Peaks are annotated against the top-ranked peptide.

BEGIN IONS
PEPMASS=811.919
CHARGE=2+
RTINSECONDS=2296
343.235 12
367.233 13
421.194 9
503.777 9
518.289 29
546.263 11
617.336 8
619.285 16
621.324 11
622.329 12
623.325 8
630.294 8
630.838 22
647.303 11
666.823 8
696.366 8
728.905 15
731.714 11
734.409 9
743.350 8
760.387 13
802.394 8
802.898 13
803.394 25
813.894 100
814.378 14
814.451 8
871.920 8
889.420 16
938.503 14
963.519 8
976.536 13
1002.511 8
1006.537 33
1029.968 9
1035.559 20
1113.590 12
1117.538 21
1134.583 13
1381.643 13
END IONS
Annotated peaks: 647.303 is y5; 760.387 is y6; 889.420 is y7; 1002.511 is y8; 1117.538 is y9; 1381.643 is y11; 343.235 is b3; 621.324 is b5; 734.409 is b6; 976.536 is b8; 743.350 is y6-NH3; 803.394 is prec-NH3^2
ID: KITYDIELQNEEK (medium, 70%); else KITYDIEIQNEEK (very low, 30%)
The I/L forms fit the peaks equally well.

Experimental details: The analysed material came from Adineta vaga. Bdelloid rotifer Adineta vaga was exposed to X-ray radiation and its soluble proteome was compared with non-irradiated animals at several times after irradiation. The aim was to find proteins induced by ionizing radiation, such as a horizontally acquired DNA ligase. The sample: material: whole animal soluble protein extract. Proteins were subjected to digestion with trypsin. Mass spectrometer: timsTOF Pro.